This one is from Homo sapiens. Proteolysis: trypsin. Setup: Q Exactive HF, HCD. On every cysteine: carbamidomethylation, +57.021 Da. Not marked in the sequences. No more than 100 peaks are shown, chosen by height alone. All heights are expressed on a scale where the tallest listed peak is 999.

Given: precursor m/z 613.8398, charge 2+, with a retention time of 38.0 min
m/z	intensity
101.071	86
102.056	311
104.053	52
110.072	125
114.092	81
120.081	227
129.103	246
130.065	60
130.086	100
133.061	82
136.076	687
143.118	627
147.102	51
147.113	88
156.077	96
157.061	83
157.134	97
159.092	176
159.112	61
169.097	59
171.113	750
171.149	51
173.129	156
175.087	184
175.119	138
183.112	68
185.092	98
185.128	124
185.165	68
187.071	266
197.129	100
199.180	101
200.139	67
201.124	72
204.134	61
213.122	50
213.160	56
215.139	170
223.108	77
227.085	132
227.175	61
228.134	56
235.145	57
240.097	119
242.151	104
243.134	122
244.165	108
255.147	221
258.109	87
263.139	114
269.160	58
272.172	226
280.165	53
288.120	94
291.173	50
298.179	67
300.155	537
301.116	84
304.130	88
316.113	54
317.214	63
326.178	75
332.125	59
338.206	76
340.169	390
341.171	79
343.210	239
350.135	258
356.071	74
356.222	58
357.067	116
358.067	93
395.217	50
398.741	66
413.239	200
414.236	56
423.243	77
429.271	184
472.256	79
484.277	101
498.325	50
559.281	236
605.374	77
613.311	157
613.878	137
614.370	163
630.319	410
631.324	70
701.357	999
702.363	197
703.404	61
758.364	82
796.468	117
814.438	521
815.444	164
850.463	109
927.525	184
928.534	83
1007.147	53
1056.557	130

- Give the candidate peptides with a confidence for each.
  GLELLAASEAPR
Chance of being right: 99%

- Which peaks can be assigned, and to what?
    701.357 y(7)
  171.113 b(2)
  143.118 a(2)
  300.155 b(3)
  814.438 y(8)
  630.319 y(6)
  102.056 Imm-E
  343.210 y(3)
  559.281 y(5)
  272.172 y(2)
  255.147 y(2)-NH3
  413.239 b(4)
  702.363 y(7) M+1
  927.525 y(9)
  815.444 y(8) M+1
  175.119 y(1)
  1056.557 y(10)
  288.120 internal ASE
  928.534 y(9) M+1
  472.256 y(4)
  326.178 y(3)-NH3
  631.324 y(6) M+1

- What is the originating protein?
  Active regulator of SIRT1 (RPS19BP1, Q86WX3), residues 9 to 20.

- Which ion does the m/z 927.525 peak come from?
  You are looking at y(9) at m/z 927.525, which corresponds to the last 9 residues (LLAASEAPR), charge 1+.

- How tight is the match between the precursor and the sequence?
  Using the theoretical m/z of 613.8406, one obtains an error of -1.3 ppm.